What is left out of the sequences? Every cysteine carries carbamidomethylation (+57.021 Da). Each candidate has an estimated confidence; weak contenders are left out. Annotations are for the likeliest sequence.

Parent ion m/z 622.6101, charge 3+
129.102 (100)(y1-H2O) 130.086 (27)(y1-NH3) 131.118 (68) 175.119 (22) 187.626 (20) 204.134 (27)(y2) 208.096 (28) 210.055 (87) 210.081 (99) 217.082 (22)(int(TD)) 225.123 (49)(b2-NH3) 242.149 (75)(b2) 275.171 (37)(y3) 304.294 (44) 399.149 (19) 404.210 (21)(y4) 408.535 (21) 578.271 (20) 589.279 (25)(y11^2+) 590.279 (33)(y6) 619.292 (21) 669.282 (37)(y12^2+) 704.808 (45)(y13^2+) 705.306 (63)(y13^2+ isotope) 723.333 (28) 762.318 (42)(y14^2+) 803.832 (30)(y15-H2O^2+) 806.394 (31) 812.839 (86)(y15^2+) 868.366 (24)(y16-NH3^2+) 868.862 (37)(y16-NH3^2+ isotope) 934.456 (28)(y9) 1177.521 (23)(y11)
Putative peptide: LQTDACDQESKGEEAGK
Match confidence: 0.99
PTMs: only the fixed ones
Formula: C73H120N22O33S
Monoisotopic mass: 1864.8109 Da
Error: -1.3 ppm
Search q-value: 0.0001
Residues whose order the peaks leave open: L1-Q2, D7-Q8, E9-K11, G12-E13, G16-K17

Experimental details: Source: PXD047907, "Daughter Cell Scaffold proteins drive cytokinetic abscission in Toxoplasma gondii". Origin (species): Toxoplasma gondii GT1. Tachyzoite lysates immunoprecipitated with anti-HA (Protein A beads); inputs urea/trypsin digested, IPs digested with iST kit (Trypsin/LysC); nanoLC C18 90 min gradient on Q Exactive HF, DDA top20 HCD. Conditions of this sample: material: tachyzoites. Proteins were subjected to digestion with trypsin.